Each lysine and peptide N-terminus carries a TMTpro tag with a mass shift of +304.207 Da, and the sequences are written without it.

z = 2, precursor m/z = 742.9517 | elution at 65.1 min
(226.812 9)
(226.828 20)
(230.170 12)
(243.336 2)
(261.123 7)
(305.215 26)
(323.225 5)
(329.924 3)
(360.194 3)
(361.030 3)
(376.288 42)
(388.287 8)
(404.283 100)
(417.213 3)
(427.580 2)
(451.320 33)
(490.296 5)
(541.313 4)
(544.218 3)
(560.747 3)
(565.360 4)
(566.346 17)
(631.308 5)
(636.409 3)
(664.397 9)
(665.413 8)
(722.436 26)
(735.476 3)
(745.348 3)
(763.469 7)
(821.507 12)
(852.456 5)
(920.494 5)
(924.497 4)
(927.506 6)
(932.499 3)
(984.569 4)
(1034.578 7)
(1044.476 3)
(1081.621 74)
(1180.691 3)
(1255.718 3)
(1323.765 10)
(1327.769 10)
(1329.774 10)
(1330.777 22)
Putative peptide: VPYVGVDK [near certain]
Molecular formula: C57[13C]14H115N11[15N]4O18
Mass error: -0.5 ppm
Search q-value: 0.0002
Stretches of unproven order: none
Ions assigned:
m/z 451.320: y1
m/z 566.346: y2
m/z 665.413: y3
m/z 722.436: y4
m/z 821.507: y5
m/z 984.569: y6
m/z 1081.621: y7
m/z 541.313: y7²⁺
m/z 404.283: b1
m/z 664.397: b3
m/z 763.469: b4
m/z 1034.578: b7
m/z 376.288: a1
m/z 636.409: a3
m/z 735.476: a4
m/z 261.123: int. PY
m/z 360.194: int. PYV
m/z 417.213: int. PYVG
m/z 631.308: int. PYVGVD
m/z 305.215: whole tag

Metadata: For digestion, trypsin was used. MS/MS acquired on Orbitrap Fusion Lumos.